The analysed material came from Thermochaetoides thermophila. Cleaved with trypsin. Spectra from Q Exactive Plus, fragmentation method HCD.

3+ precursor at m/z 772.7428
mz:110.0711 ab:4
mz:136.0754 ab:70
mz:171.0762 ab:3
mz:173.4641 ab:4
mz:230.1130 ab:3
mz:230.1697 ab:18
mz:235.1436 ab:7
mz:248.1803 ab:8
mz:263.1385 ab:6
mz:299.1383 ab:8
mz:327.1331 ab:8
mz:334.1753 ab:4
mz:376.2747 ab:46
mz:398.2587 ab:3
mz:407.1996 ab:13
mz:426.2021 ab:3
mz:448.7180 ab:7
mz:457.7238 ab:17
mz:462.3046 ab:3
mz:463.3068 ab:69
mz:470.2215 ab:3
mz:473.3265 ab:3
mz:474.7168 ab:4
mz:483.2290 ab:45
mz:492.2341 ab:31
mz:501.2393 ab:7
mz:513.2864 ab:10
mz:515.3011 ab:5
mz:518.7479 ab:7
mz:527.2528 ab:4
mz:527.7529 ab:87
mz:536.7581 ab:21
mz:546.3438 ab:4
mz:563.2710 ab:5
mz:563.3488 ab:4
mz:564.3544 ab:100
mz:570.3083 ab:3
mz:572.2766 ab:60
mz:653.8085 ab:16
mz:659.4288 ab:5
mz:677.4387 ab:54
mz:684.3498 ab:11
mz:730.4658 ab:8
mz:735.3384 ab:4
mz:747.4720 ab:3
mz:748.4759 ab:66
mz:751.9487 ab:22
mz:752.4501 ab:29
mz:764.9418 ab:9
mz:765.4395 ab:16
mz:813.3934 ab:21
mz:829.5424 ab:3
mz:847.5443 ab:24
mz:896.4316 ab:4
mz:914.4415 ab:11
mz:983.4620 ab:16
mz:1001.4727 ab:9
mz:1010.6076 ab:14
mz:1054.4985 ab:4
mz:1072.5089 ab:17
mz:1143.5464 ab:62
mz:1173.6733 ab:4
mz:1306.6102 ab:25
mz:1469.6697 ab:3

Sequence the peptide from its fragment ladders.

At charge 3+, a precursor m/z of 772.7428 gives a neutral mass of 2315.207 Da.

y-ion series, C-terminus onward, starting at 19.018 (water plus a proton):
y1 376.2747: +357.2569 = K(+229.16)
y2 463.3068: +87.0321 = S
y3 564.3544: +101.0476 = T
y4 677.4387: +113.0843 = L/I
y5 748.4759: +71.0372 = A
y6 847.5443: +99.0684 = V
y7 1010.6076: +163.0633 = Y
y8 1173.6733: +163.0657 = Y
MH+ exceeds the last y ion by 1142.54, corresponding to a stretch that the mass alone does not identify

b series, reading in from the N-terminus, initial value a proton (1.007):
b2 398.2587: +397.2514 = perhaps A + P, after taking off the terminal +229.16 (order unknown)
b3 513.2864: +115.0277 = D
b4 570.3083: +57.0219 = G
b5 684.3498: +114.0415 = N
b6 813.3934: +129.0436 = E
b7 914.4415: +101.0481 = T
b8 1001.4727: +87.0312 = S
b9 1072.5089: +71.0362 = A
b10 1143.5464: +71.0375 = A
b11 1306.6102: +163.0638 = Y
b12 1469.6697: +163.0595 = Y

From these steps alone: [gap 397.2514]DGNETSAAYYVALTSK[TMT6plex]. L stands for leucine or isoleucine, which have the same mass.

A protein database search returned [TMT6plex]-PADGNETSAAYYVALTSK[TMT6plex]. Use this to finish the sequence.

The gap of 397.2514 is [TMT6plex]-PA, calculated 397.253.
Whole peptide: calculated 2315.205 Da, measured 2315.207.

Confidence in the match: very high
Peak identities: 376.2747 [y1]; 463.3068 [y2]; 564.3544 [y3]; 677.4387 [y4]; 748.4759 [y5]; 847.5443 [y6]; 1010.6076 [y7]; 1173.6733 [y8]; 398.2587 [b2]; 513.2864 [b3]; 570.3083 [b4]; 684.3498 [b5]; 813.3934 [b6]; 914.4415 [b7]; 1001.4727 [b8]; 1072.5089 [b9]; 1143.5464 [b10]; 1306.6102 [b11]; 1469.6697 [b12]; 546.3438 [y3-H2O]; 659.4288 [y4-H2O]; 730.4658 [y5-H2O]; 896.4316 [b7-H2O]; 983.4620 [b8-H2O]; 1054.4985 [b9-H2O]; 230.1130 [SAA internal]; 235.1436 [YV-CO internal]; 263.1385 [YV internal]; 299.1383 [YY-CO internal]; 327.1331 [YY internal]; 334.1753 [YVA internal]; 426.2021 [YYV internal]; 136.0754 [imm. Y]; 230.1697 [intact tag]